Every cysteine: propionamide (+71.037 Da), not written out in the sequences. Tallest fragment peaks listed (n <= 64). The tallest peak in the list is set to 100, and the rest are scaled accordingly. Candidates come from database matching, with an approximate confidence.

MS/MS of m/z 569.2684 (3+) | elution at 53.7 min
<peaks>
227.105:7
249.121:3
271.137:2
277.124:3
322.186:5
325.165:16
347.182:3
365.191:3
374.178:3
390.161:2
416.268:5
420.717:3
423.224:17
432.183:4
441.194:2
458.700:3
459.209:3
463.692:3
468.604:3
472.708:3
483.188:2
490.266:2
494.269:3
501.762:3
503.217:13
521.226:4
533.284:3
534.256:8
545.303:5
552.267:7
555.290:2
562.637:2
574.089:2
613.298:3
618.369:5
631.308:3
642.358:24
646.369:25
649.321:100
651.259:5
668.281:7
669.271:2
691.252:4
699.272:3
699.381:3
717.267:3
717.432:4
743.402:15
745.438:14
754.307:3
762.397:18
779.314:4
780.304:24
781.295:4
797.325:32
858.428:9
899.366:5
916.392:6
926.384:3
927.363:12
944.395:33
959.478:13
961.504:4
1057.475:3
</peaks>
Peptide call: QVHCEEFIPEFEK
Reliability: almost certain, 99%
Modified residues: only the fixed ones
Calculated monoisotopic mass: 1704.7818 Da
Precursor error: +0.9 ppm
Backbone bonds with an ion: 7 of 12
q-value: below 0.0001
Source protein: Tubulin--tyrosine ligase-like protein 12 (TTLL12, Q14166)
Taxon: Homo sapiens
Peak identities:
325.165  y5++
347.182  b3-H2O
365.191  b3
390.161  b6-H2O++
423.224  y3
463.692  b7-H2O++
472.708  b7++
503.217  PEFE internal
521.226  b4-H2O
534.256  y4-H2O
552.267  y4
631.308  y5-H2O
649.321  y5
651.259  b5-NH3
668.281  b5
762.397  y6
779.314  b6-H2O
780.304  b6-NH3
797.325  b6
926.384  b7-H2O
927.363  b7-NH3
944.395  b7
1057.475  b8

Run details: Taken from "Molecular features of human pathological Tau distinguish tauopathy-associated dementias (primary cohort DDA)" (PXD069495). Material from Homo sapiens was analysed. Experimental condition: material: cerebral cortex; clinical group: chronic traumatic encephalopathy; extract: sarkosyl-insoluble fraction. Enzyme: trypsin. Instrument = timsTOF Pro.